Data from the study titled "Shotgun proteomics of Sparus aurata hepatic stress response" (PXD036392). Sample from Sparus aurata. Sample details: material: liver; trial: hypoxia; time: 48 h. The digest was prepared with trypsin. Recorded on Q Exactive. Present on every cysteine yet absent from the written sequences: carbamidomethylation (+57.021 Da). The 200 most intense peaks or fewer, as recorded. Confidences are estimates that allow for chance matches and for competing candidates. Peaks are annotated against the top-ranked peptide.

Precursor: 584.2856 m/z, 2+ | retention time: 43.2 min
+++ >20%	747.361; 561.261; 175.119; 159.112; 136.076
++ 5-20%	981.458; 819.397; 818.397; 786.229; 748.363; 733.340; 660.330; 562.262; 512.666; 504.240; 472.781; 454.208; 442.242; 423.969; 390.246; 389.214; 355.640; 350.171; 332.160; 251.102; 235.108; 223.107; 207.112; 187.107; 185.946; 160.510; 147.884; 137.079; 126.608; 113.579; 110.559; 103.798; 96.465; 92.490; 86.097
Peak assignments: 175.119 [y(1) +R], 389.214 [y(3) +VD], 504.240 [y(4) +D], 561.261 [y(5) +G], 660.330 [y(6) +V], 747.361 [y(7) +S], 818.397 [y(8) +A], 981.458 [y(9) +Y], 187.107 [b(2) +VS], 350.171 [b(3) +Y], 332.160 [b(3)-H2O], 159.112 [a(2)], 207.112 [internal YA-CO], 223.107 [internal SY-CO], 235.108 [internal YA], 251.102 [internal SY], 136.076 [immonium Y], 137.079 [immonium Y iso1], 562.262 [y(5) iso1], 748.363 [y(7) iso1], 819.397 [y(8) iso1]
Putative IDs:
  VSYASVGDVDR, 99%
Modified residues: none; Cleavages seen: 8 of 10; Protein match: 10-formyltetrahydrofolate dehydrogenase (ALDH1L2, A0A671WGF7); Taxon: Sparus aurata; Observed mass: 1166.557 Da